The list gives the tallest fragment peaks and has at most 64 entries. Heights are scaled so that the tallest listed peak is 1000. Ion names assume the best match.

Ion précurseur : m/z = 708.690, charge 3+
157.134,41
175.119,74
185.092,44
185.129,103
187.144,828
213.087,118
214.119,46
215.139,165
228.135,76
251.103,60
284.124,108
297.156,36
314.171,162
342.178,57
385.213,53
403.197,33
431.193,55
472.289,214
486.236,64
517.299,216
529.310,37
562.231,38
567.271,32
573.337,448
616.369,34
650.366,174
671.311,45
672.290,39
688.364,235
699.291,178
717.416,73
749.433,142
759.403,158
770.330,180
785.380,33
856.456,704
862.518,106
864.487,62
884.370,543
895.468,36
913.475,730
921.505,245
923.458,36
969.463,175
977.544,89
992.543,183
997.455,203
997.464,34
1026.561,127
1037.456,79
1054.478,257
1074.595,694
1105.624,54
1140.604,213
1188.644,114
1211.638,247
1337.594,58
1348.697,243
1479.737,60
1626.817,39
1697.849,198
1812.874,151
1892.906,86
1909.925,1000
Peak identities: y1 +R at 175.119, y4 +PVT at 472.289, y5 +T at 573.337, y6 +D at 688.364, y7 +A at 759.403, y8 +P at 856.456, y9 +G at 913.475, y10 +I at 1026.561, y11 +N at 1140.604, y12 +A at 1211.638, y13 +H at 1348.697, y14 +M at 1479.737, y15 +F at 1626.817, y16 +A at 1697.849, y17 +D at 1812.874, y18 +P at 1909.925, b2 +TL at 215.139, y4-NH3^2 at 228.135, y9-H2O at 895.468, y18-NH3 at 1892.906, a2 at 187.144, int(PD-CO) at 185.092, int(PD) at 213.087, int(PDA) at 284.124, int(PDAF) at 431.193, int(PDAFM) at 562.231, int(PDAFMH) at 699.291
Assignment: TLPDAFMHANIGPADTPVTR - secure
Molecular formula: C93H146N26O29S
Monoisotopic mass: 2123.0470 Da
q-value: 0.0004
Observed mass: 2123.048 Da
Order not shown by the fragments: T1-L2, P17-T19

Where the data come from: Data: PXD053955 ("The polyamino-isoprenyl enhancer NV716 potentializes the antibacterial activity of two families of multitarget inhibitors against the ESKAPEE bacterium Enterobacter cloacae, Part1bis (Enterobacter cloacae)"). This sample is of Enterobacter cloacae origin. Sample details: strain: ATCC 23355; material: cell lysate; extract: streptavidin enrichment of click-labelled proteins. Proteins were proteolysed with trypsin. Mass spectrometer: Q Exactive Plus. Peaks come from MaxQuant's processed lists, in which most multiply charged fragments are given as 1+.